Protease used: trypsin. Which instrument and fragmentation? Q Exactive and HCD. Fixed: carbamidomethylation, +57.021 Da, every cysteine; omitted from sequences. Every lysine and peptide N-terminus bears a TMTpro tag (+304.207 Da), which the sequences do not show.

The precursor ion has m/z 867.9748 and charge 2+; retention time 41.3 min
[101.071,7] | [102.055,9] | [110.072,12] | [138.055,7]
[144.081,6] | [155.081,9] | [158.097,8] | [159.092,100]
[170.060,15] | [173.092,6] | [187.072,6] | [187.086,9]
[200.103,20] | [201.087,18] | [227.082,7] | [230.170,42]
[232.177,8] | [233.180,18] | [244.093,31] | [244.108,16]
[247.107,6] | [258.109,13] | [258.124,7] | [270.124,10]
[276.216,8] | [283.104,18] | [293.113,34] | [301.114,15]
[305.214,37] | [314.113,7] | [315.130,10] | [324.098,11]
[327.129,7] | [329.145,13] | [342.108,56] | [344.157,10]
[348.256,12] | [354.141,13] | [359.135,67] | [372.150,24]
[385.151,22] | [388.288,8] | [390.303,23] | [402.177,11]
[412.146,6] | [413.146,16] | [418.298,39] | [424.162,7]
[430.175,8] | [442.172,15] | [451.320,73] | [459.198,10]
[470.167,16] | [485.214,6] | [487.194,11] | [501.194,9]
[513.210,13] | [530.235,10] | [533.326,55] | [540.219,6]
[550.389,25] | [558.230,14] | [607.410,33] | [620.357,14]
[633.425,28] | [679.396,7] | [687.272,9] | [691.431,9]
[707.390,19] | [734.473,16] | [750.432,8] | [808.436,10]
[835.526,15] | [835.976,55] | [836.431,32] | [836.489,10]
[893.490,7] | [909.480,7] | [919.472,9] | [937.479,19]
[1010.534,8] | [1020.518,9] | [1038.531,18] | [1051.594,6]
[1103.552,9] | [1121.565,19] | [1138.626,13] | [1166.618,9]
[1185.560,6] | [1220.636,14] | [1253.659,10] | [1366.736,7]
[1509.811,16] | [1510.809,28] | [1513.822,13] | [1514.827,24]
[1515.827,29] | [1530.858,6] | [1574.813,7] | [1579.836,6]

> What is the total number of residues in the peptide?
A total of 10 residues.

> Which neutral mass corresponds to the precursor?
It is 1733.935 Da, since (m/z − 1.00728) × 2 gives that value.

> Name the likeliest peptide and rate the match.
LDSSETTM(ox)VK [99%]

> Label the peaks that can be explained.
451.320 = y1, 533.326 = b2, 835.976 = p-64(2+), 418.298 = b1, 305.214 = cleaved tag, 836.431 = b5, 633.425 = y3-64, 550.389 = y2, 390.303 = a1, 937.479 = b6, 707.390 = b4, 1121.565 = b8-64, 1038.531 = b7, 734.473 = y4-64, 835.526 = y5-64, 1220.636 = b9-64, 620.357 = b3, 1138.626 = y8-64, 808.436 = a5, 1253.659 = y9-64, 1020.518 = b7-18, 102.055 = immonium E, 919.472 = b6-18, 1010.534 = a7, 679.396 = a4, 909.480 = a6, 1185.560 = b8, 1051.594 = y7-64

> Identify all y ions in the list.
y1 and y2.

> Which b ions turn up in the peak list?
b1, b2, b3, b4, b5, b6, b7 and b8.